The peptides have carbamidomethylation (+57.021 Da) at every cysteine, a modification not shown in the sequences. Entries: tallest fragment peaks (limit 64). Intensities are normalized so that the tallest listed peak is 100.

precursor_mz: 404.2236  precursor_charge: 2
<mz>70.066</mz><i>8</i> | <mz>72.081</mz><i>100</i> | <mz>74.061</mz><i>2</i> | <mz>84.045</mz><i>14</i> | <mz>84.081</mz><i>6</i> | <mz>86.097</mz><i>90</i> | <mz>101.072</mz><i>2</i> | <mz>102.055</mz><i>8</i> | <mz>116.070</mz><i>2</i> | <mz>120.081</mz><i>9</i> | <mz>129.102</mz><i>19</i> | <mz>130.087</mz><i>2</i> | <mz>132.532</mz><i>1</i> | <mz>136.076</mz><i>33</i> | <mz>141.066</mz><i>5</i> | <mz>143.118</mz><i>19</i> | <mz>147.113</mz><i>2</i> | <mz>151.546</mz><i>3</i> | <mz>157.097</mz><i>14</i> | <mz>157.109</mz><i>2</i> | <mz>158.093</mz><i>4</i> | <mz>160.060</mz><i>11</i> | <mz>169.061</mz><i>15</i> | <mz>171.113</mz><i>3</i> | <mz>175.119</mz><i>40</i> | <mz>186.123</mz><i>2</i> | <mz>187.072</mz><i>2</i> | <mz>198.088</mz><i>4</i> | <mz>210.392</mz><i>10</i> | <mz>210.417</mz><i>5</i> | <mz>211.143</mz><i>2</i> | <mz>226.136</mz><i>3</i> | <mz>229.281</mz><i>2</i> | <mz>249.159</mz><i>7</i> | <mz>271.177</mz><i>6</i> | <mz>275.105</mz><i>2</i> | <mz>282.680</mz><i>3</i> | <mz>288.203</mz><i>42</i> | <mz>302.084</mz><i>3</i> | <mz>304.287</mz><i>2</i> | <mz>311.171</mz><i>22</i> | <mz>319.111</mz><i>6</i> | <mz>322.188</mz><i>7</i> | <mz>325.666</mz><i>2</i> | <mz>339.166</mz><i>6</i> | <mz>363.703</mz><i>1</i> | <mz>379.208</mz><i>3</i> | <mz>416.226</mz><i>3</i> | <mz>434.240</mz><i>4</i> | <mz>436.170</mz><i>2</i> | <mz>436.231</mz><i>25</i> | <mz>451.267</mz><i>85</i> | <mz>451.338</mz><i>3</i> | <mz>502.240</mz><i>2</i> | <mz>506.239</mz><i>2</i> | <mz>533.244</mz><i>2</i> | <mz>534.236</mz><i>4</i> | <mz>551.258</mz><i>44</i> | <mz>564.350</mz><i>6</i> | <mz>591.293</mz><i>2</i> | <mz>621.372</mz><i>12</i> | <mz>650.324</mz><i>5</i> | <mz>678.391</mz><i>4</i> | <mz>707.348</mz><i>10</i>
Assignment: EGGLYLR (prob. 0.99)
Formula: C36H58N10O11; Precursor error: +4.9 ppm; Intensity explained: 52%; Backbone bonds with an ion: 6 of 6; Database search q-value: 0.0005
Assignments: 175.119: y1, 288.203: y2, 451.267: y3, 564.350: y4, 282.680: y4++, 621.372: y5, 678.391: y6, 187.072: b2, 157.109: y1-H2O, 158.093: y1-NH3, 271.177: y2-NH3, 434.240: y3-NH3, 169.061: b2-H2O, 339.166: b4-H2O, 102.055: a1, 143.118: internal GL-CO, 171.113: internal GL, 84.045: imm. E-H2O, 86.097: imm. L/I, 136.076: imm. Y

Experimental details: The sample was taken from Toxoplasma gondii GT1. Conditions of this sample: material: tachyzoites. Proteolysis was carried out with trypsin. Data acquired on Q Exactive.